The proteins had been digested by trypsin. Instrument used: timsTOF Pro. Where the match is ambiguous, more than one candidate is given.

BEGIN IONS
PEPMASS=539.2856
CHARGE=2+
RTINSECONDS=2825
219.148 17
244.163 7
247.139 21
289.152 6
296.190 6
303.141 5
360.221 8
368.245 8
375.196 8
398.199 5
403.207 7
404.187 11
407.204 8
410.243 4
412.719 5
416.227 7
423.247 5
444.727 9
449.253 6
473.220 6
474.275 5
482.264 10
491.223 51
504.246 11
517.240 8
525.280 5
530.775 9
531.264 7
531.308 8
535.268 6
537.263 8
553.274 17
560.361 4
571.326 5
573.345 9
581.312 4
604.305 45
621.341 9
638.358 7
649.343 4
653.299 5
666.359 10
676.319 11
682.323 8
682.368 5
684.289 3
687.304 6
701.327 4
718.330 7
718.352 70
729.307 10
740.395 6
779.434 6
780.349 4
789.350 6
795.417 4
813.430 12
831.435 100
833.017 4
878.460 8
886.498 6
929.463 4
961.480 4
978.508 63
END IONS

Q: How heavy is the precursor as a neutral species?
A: Applying (m/z − 1.00728) × 2 yields 1076.557 Da.

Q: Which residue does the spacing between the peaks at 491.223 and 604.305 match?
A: The residue matching the gap of 113.082 is leucine or isoleucine (L/I), residue mass 113.084.

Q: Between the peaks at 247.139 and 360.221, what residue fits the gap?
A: The peaks are 113.082 apart, matching leucine or isoleucine (L/I) with residue mass 113.084.

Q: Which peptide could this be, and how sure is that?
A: VFLNISTHF
Est. probability: 99%

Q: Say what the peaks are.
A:
y2	303.141
y3	404.187
y4	491.223
y5	604.305
y6	718.352
y7	831.435
y7^2	416.227
y8	978.508
b2	247.139
b3	360.221
b4	474.275
y4-H2O	473.220
y6-NH3	701.327
y7-H2O	813.430
y8-NH3	961.480
a2	219.148
prec-NH3^2	530.775

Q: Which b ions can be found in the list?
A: b2, b3 and b4.

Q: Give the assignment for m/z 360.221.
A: m/z 360.221, ion b3, the first 3 residues (VFL), charge 1+.